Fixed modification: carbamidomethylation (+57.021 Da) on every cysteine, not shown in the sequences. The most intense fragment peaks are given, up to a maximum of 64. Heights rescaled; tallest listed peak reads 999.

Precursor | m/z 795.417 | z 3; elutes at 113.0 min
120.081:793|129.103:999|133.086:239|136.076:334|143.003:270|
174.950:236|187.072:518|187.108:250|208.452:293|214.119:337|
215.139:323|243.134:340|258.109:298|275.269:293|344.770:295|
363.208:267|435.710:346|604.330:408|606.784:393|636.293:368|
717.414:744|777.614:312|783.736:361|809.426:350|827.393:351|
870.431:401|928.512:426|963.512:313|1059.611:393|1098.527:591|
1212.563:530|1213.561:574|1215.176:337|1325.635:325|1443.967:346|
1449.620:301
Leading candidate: DAAQQERALDNLTQLLKTNEL
Confidence: probable, 90%
Alternatives: nothing close
Mods: none
Calculated mass: 2383.2343 Da
Explained intensity: 38%
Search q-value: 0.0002
Protein: Dynactin subunit 1 (LOC113492373, A0A7E5VBP3)
Protein positions: 703-723
Taxon: Trichoplusia ni
Measured neutral mass: 2383.229 Da
Peaks accounted for: 187.072 = b2; 243.134 = y2-H2O; 258.109 = b3; 435.710 = b8++; 604.330 = y5; 606.784 = b11++; 717.414 = y6; 1059.611 = y9; 1098.527 = b10; 1212.563 = b11; 1213.561 = b11 M+1; 1325.635 = b12

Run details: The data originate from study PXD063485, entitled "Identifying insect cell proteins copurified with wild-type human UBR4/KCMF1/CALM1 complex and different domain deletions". The sample derives from Trichoplusia ni. Recorded for this sample: strain: High Five cells; material: purified recombinant human UBR4/KCMF1/CALM1 complex with copurified insect proteins; extract: HisTrap affinity and size-exclusion purification. The enzyme used for digestion was Asp-N. For these measurements the instrument was Orbitrap Exploris 480 and fragmentation was done by HCD.